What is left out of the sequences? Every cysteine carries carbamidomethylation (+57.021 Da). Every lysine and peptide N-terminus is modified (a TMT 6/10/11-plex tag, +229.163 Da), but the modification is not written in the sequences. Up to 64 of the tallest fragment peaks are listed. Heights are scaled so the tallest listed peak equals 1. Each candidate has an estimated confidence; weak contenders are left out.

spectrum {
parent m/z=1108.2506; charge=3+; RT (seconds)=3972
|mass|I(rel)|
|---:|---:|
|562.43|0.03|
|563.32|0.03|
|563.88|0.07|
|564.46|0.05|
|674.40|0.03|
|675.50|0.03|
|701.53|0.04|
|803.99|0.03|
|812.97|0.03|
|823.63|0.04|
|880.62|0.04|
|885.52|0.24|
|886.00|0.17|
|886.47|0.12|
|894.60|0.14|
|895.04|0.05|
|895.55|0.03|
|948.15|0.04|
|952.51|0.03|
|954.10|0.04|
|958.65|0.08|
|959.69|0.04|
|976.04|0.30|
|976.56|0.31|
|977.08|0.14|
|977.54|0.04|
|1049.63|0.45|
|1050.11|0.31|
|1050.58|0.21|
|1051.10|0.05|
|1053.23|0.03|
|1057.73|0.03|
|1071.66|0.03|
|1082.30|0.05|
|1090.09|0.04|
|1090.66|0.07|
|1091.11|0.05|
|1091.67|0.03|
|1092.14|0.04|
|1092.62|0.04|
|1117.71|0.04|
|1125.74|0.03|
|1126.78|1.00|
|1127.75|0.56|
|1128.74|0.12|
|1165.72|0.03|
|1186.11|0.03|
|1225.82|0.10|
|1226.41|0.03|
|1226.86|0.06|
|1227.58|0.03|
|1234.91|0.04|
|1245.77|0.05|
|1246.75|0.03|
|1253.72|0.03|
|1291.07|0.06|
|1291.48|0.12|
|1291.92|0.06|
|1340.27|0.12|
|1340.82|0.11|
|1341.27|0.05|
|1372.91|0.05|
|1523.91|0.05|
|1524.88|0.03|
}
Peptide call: IVTSASTDLQDYTYYFVPAPWLSVK
Match probability: 90%
Calculated monoisotopic mass: 3321.7579 Da
Mass error: -8.4 ppm
Matched intensity: 50%
Protein: AP-2 complex subunit alpha-2 (Ap2a2, P17427)
Measured neutral mass: 3321.730 Da
Ions assigned:
y8: 1126.78
y8 isotope: 1127.75
b16^2: 1049.63
b15^2: 976.04
b14-H2O^2: 885.52
b14^2: 894.60
y9: 1225.82
y6: 958.65
b10: 1245.77
b12: 1523.91
y10: 1372.91
y6 isotope: 959.69
b5: 701.53
b9: 1117.71
b12 isotope: 1524.88
b10 isotope: 1246.75
y3: 562.43
b13^2: 812.97

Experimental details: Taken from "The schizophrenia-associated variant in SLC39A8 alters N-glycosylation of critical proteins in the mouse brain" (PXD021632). The biological source of the sample is Mus musculus. The sample: material: cerebral cortex; time: adult; extract: N-glycopeptides (HILIC and multi-lectin enrichment, PNGase F deglycosylated); fraction: 15. Protein digestion was performed with trypsin. Recorded with CID fragmentation (instrument: Orbitrap Fusion Lumos). MS2 resolution: low (0.5 m/z tolerance).